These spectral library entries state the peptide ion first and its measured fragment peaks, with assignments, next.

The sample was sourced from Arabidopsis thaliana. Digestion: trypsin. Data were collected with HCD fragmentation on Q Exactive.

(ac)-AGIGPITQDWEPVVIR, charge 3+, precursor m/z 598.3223
120.080 75
143.118 39
155.081 42
159.091 32 "Imm-W"
169.133 21
171.076 11 "b2"
175.118 33 "y1"
183.149 39
197.128 21
211.144 20
212.103 19
226.118 16
226.720 99
230.170 16
256.165 27 "a3"
284.160 14 "b3"
292.198 12 "y5^2"
296.196 21 "internal PVV"
345.139 15 "internal TQD"
359.211 21
376.277 15
387.273 21 "y3"
430.245 61
454.227 14
491.780 10
492.280 11
527.303 21
551.281 38
566.365 10 "y5-NH3"
583.390 100 "y5"
626.369 27
683.389 50
712.434 25 "y6"
802.468 15
830.461 22
898.509 28 "y7"
931.502 13
1013.532 15 "y8"
1141.602 11 "y9"
1242.648 22 "y10"
Reliability: 0.99

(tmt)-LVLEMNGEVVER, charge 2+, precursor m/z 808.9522
120.082 7
136.077 5
175.121 40 "y1"
188.162 5
226.720 16
230.173 65 "cleaved tag"
248.184 13
269.128 5
287.139 7 "y2-NH3"
315.263 20 "a1"
343.259 41 "b1"
376.282 9
386.207 5 "y3-NH3"
414.332 6 "a2"
432.234 9
442.329 32 "b2"
502.304 14 "y4"
555.413 15 "b3"
684.459 31 "b4"
688.371 100 "y6"
757.390 7
785.390 6 "y7-NH3"
786.372 5
803.401 23
815.503 12 "b5"
833.506 5
930.529 23
934.444 15
987.555 6
1063.480 11
1116.597 21
1176.575 17
1215.664 9
1275.644 20
1388.722 7
1442.753 4
1443.740 7
1458.759 5
1459.771 12
1460.767 24
Reliability: 0.99

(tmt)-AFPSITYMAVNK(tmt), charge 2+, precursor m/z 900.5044
120.080 12 "Imm-F"
136.075 11 "Imm-Y"
175.155 5
176.159 6
226.704 33
226.736 38
230.169 100 "cleaved tag"
248.180 16
273.210 20 "a1"
286.138 6
301.206 68 "b1"
376.276 20 "y1"
420.277 24 "a2"
448.274 42 "b2"
477.324 6
490.317 28 "y2"
505.061 4
589.388 12 "y3"
632.359 12 "b4"
660.427 19 "y4"
717.449 8 "a5"
745.440 11 "b5"
791.470 12 "y5"
846.488 10 "b6"
930.546 7
954.537 12 "y6"
1009.556 7 "b7"
1055.577 16 "y7"
1140.591 8 "b8"
1141.616 7
1211.623 6 "b9"
1212.611 7 "b9 13C"
1310.721 7 "b10"
1311.688 10
1352.754 17 "y10"
1354.771 5
1643.866 8
1644.896 6
1645.879 6
1734.699 5
Reliability: 0.99

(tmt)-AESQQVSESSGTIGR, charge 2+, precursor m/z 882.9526
158.093 18 "y1-NH3"
175.119 48 "y1"
215.114 21 "y2-NH3"
226.720 36
230.171 89 "cleaved tag"
232.141 17 "y2"
273.213 31 "a1"
301.208 58 "b1"
387.207 15
402.257 32 "a2"
430.251 76 "b2"
517.282 29 "b3"
617.352 19 "a4"
645.346 46 "b4"
662.370 20
677.359 62 "y7"
745.403 20 "a5"
773.401 95 "b5"
806.401 15 "y8"
860.940 16
867.948 17
872.469 57 "b6"
873.947 60 "parent-H2O^2"
874.446 88 "parent-NH3^2"
874.934 25 "parent-NH3^2 13C"
893.438 57 "y9"
959.498 22 "b7"
992.504 35 "y10"
1088.546 29 "b8"
1120.560 29 "y11"
1175.574 14 "b9"
1248.606 20
1335.651 59 "y13"
1420.676 14 "b12"
1464.698 40 "y14"
1535.727 28
1589.773 17
1590.750 22
1606.779 33
1607.777 100
Reliability: 0.90

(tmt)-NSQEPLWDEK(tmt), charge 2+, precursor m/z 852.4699
172.930 7
175.121 11
176.461 8
183.152 11
195.805 6
226.720 100
230.173 60 "cleaved tag"
248.185 13
344.220 15 "b1"
376.282 29 "y1"
431.254 9 "b2"
478.580 7
505.326 37 "y2"
559.310 18 "b3"
620.359 18 "y3"
637.410 7
660.362 20 "a4"
688.352 44 "b4"
743.368 7
785.416 7 "b5"
806.436 18 "y4"
819.966 7
843.955 18 "parent-NH3^2"
898.490 9 "b6"
1016.584 37 "y6"
1199.634 9 "b8"
1341.928 7
1546.811 13
1547.793 14
Reliability: 0.99